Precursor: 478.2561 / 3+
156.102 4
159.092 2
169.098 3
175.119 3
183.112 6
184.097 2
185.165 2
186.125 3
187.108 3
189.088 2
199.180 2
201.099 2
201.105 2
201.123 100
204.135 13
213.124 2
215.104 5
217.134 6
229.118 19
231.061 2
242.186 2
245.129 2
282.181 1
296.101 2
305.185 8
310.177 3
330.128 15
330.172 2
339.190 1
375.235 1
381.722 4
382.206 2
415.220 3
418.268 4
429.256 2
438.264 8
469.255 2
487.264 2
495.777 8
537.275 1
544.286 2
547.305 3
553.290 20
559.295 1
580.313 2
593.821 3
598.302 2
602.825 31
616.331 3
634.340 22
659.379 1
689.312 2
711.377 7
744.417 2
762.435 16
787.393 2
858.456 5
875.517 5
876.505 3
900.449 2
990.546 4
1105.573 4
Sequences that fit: {"DLVDDLKSELTGK": 0.99}
Theoretical neutral mass: 1431.7457 Da; Precursor mass error: +0.5 ppm; Bond coverage: 10 of 12; Organism: Mus musculus; Observed mass: 1431.746 Da
Assignments:
156.102 4 (unassigned)
159.092 2 (unassigned)
169.098 3 (unassigned)
175.119 3 (unassigned)
183.112 6 (unassigned)
184.097 2 (unassigned)
185.165 2 (unassigned)
186.125 3 (y2-H2O)
187.108 3 (y2-NH3)
189.088 2 (unassigned)
199.180 2 (unassigned)
201.099 2 (unassigned)
201.105 2 (unassigned)
201.123 100 (a2)
204.135 13 (y2)
213.124 2 (unassigned)
215.104 5 (int(VD))
217.134 6 (unassigned)
229.118 19 (b2)
231.061 2 (int(DD))
242.186 2 (int(LK))
245.129 2 (unassigned)
282.181 1 (unassigned)
296.101 2 (unassigned)
305.185 8 (y3)
310.177 3 (b3-H2O)
330.128 15 (int(VDD))
330.172 2 (unassigned)
339.190 1 (unassigned)
375.235 1 (unassigned)
381.722 4 (y7 2+)
382.206 2 (unassigned)
415.220 3 (unassigned)
418.268 4 (y4)
429.256 2 (y8-H2O 2+)
438.264 8 (y8 2+)
469.255 2 (unassigned)
487.264 2 (y9-NH3 2+)
495.777 8 (y9 2+)
537.275 1 (unassigned)
544.286 2 (y10-H2O 2+)
547.305 3 (y5)
553.290 20 (y10 2+)
559.295 1 (unassigned)
580.313 2 (unassigned)
593.821 3 (y11-H2O 2+)
598.302 2 (unassigned)
602.825 31 (y11 2+)
616.331 3 (y6-H2O)
634.340 22 (y6)
659.379 1 (unassigned)
689.312 2 (unassigned)
711.377 7 (unassigned)
744.417 2 (unassigned)
762.435 16 (y7)
787.393 2 (unassigned)
858.456 5 (unassigned)
875.517 5 (y8)
876.505 3 (unassigned)
900.449 2 (unassigned)
990.546 4 (y9)
1105.573 4 (y10)

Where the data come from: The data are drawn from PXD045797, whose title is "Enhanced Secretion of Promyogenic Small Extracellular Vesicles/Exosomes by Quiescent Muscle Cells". Sample origin: Mus musculus. Experimental condition: strain: C2C12A2 myoblast subclone; material: small extracellular vesicles (exosomes) from culture supernatant; extract: ultracentrifugation exosome pellet, SDS-PAGE in-gel trypsin digest. The proteins had been digested by trypsin. Fragmentation was carried out by HCD, with Orbitrap Exploris 240 as the instrument.